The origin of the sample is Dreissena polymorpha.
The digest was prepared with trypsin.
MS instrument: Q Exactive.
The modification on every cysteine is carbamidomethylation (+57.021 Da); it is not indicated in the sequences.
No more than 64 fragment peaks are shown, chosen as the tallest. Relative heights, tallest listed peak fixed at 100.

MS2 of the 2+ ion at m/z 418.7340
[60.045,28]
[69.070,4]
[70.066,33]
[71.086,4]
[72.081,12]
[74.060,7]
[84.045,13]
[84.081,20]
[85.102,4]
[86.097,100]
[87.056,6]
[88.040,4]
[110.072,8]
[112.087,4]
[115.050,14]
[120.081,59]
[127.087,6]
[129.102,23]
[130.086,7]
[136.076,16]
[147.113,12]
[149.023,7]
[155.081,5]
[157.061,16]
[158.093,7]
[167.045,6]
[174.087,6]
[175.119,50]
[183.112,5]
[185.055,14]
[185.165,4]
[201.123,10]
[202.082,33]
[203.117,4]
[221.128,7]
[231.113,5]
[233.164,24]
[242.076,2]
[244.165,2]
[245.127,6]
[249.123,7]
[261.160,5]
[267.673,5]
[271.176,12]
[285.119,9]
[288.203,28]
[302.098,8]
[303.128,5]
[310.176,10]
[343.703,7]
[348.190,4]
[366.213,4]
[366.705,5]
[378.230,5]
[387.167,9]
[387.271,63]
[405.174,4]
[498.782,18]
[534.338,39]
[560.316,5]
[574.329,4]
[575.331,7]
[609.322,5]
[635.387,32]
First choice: SNTFVIR
Reliability: 95%
Mods: none; Monoisotopic mass: 835.4552 Da; Precursor error: -2.1 ppm; Explained intensity: 61%; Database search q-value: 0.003; Taxon: Dreissena polymorpha; Observed mass: 835.453 Da
Assignments: 175.119 [y1]; 288.203 [y2]; 387.271 [y3]; 534.338 [y4]; 267.673 [y4^2]; 635.387 [y5]; 202.082 [b2]; 303.128 [b3]; 158.093 [y1-17]; 271.176 [y2-17]; 366.213 [y6-18^2]; 366.705 [y6-17^2]; 185.055 [b2-17]; 285.119 [b3-18]; 60.045 [a1]; 174.087 [a2]; 221.128 [int TF-28]; 231.113 [int TF-18]; 249.123 [int TF]; 348.190 [int TFV]; 72.081 [immonium V]; 74.060 [immonium T]; 86.097 [immonium L/I]; 87.056 [immonium N]; 112.087 [immonium R-17]; 120.081 [immonium F]